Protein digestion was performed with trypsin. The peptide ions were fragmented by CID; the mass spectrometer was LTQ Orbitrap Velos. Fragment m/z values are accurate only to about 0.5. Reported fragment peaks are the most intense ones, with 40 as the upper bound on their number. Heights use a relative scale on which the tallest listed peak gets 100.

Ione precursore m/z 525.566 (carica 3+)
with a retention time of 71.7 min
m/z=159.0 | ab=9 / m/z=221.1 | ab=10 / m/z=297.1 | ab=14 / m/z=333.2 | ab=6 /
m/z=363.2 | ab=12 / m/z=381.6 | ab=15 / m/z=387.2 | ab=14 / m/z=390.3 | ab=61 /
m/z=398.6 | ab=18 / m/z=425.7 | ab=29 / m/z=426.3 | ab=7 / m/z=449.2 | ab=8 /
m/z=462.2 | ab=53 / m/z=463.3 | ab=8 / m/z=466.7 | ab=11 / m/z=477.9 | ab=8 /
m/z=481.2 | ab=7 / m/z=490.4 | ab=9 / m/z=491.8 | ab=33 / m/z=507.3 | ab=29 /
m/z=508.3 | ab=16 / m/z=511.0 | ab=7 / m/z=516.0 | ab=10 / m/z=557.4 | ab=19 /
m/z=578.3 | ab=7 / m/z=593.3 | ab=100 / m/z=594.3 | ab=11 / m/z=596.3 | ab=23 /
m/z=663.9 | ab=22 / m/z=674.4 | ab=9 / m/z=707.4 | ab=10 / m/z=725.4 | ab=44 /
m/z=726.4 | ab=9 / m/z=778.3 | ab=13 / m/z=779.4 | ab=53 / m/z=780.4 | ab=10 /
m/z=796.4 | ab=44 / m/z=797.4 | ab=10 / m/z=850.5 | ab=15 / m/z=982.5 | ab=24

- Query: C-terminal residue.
  Lysine (K)

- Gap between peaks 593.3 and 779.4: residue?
  The residue matching the gap of 186.1 is tryptophan (W), residue mass 186.1.

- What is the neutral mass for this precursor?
  Applying (m/z − 1.00728) × 3 yields 1573.676 Da.

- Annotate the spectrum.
  y3 +EGK = 333.2, y4 +E = 462.2, y5 +M = 593.3, y5++ = 297.1, y6 +W = 779.4, y6++ = 390.3, y7 +A = 850.5, y7++ = 425.7, y8++ +E = 490.4, y11++ +EAF = 663.9, b4 = 449.2, b5 +F = 596.3, b6 +E = 725.4, b6++ = 363.2, b7 +A = 796.4, b7++ = 398.6, b8 +W = 982.5, b8++ = 491.8, b9++ +M = 557.4, y8-H2O++ = 481.2, b5-H2O = 578.3, b6-H2O = 707.4, a2 = 221.1, W immonium = 159.0, y4 M+1 = 463.3, y5 M+1 = 594.3, b6 M+1 = 726.4, y6 M+1 = 780.4, b7 M+1 = 797.4

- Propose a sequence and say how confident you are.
  * TFEAFEAWMEEGK | 99%

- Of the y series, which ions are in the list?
  y3, y4, y5, y6, y7, y8 and y11.

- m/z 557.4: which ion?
  m/z 557.4: b9++, the first 9 residues (TFEAFEAWM), charge 2+.

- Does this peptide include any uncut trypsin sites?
  None were missed.

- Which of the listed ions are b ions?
  b4, b5, b6, b7, b8 and b9.